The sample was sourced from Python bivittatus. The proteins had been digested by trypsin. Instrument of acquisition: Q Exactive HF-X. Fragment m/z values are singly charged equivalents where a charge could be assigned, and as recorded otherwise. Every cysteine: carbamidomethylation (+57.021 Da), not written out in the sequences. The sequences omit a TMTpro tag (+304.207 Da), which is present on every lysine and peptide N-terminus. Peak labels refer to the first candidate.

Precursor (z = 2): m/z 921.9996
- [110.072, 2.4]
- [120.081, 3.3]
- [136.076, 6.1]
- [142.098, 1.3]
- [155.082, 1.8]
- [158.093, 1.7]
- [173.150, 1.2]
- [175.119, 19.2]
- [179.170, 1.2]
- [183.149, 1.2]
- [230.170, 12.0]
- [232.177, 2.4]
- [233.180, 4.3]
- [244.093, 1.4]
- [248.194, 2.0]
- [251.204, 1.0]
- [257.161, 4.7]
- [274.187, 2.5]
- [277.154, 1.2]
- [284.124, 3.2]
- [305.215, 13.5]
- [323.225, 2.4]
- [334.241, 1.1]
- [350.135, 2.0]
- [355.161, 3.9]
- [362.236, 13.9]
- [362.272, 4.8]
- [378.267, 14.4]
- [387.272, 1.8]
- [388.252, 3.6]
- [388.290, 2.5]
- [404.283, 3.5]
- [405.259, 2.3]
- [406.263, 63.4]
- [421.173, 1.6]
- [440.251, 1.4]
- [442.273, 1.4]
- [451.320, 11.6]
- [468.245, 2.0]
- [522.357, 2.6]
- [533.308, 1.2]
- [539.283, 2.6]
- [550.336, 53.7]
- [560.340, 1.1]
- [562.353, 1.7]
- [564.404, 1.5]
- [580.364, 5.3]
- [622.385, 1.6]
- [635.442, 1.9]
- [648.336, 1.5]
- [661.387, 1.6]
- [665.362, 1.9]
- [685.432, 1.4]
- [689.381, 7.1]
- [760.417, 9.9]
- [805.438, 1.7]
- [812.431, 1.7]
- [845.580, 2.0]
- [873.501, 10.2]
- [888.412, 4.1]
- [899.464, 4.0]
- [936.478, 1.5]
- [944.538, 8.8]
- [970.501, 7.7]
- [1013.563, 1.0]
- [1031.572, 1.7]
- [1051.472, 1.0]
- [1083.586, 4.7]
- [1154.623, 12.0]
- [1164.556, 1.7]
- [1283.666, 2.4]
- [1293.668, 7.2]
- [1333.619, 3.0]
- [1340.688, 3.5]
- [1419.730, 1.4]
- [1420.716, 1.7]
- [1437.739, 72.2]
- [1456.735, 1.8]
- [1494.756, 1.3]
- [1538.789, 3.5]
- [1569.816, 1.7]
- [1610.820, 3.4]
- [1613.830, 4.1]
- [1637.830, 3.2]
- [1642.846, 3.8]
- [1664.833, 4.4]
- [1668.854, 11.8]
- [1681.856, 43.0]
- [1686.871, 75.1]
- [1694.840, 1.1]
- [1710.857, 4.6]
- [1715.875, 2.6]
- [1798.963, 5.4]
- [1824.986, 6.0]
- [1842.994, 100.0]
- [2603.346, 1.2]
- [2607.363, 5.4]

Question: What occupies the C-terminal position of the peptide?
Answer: The residue is arginine (R).

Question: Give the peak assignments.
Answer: 175.119 (y1 +R); 274.187 (y2 +V); 387.272 (y3 +I); 550.336 (y4 +Y); 665.362 (y5 +D); 812.431 (y6 +F); 899.464 (y7 +S); 970.501 (y8 +A); 1083.586 (y9 +L); 1154.623 (y10 +A); 1283.666 (y11 +E); 1340.688 (y12 +G); 1437.739 (y13 +P); 406.263 (b1 +T); 560.340 (b3 +PG); 689.381 (b4 +E); 760.417 (b5 +A); 873.501 (b6 +L); 944.538 (b7 +A); 1031.572 (b8 +S); 1293.668 (b10 +FD); 1456.735 (b11 +Y); 1569.816 (b12 +I); 158.093 (y1-NH3); 257.161 (y2-NH3); 533.308 (y4-NH3); 648.336 (y5-NH3); 1419.730 (y13-H2O); 1420.716 (y13-NH3); 1013.563 (b8-H2O); 378.267 (a1); 661.387 (a4); 1842.994 (prec); 155.082 (internal-PG); 277.154 (internal-YI); 284.124 (internal-PGE); 350.135 (internal-SFD); 355.161 (internal-PGEA); 421.173 (internal-ASFD); 468.245 (internal-PGEAL); 539.283 (internal-PGEALA); 120.081 (immonium F); 136.076 (immonium Y); 305.215 (whole tag)

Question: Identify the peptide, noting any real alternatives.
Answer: TPGEALASFDYIVR - secure